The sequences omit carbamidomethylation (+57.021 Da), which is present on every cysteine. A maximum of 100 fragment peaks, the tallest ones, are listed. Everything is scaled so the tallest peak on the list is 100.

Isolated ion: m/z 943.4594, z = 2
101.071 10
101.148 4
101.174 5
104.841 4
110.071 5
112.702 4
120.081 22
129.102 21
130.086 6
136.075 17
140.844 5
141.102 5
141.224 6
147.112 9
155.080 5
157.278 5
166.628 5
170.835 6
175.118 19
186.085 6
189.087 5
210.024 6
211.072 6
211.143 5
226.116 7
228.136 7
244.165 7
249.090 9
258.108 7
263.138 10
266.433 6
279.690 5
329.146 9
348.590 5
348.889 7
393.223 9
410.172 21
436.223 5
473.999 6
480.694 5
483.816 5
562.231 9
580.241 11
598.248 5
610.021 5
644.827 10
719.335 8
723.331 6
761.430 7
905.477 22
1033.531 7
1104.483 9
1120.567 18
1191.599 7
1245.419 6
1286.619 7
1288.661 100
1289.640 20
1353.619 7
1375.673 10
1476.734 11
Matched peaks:
175.12 → y_1 +R
393.22 → y_3 +AF
761.43 → y_7
905.48 → y_9 +GS
1033.53 → y_10 +Q
1120.57 → y_11 +S
1191.60 → y_12 +A
1288.66 → y_13 +P
644.83 → y_13^2+
1375.67 → y_14 +S
1476.73 → y_15 +T
263.14 → b_2 +YV
410.17 → b_3 +M(+15.99)
598.25 → b_5 +TS
580.24 → b_5-18
186.09 → int. QG
189.09 → int. TS
211.14 → int. PL
249.09 → int. M(+15.99)T
101.07 → Imm-Q
120.08 → Imm-F
136.08 → Imm-Y
Candidate: YVM(+15.99)TSPASQGSSPLAAFR - very high, 99%
Modifications: oxidation on M3; Monoisotopic mass: 1884.9040 Da; Matched intensity: 56%; Bonds covered: 11 of 17; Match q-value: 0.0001; Measured neutral mass: 1884.904 Da; Residues whose order the peaks leave open: Y1-V2, G10-S11, S12-A15, A16-F17

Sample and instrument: Source organism: Marchantia polymorpha. Sample conditions: run type: fraction series; material: thallus with rhizoids; pooled conditions: Tak-1, Tak-2, Mpfer-1, Mpmri-1; extract: strong cation exchange fractionation; fraction: SCX fraction 7. The digesting enzyme was trypsin. Mass spectrometer: Q Exactive Plus. Fragmentation method: HCD.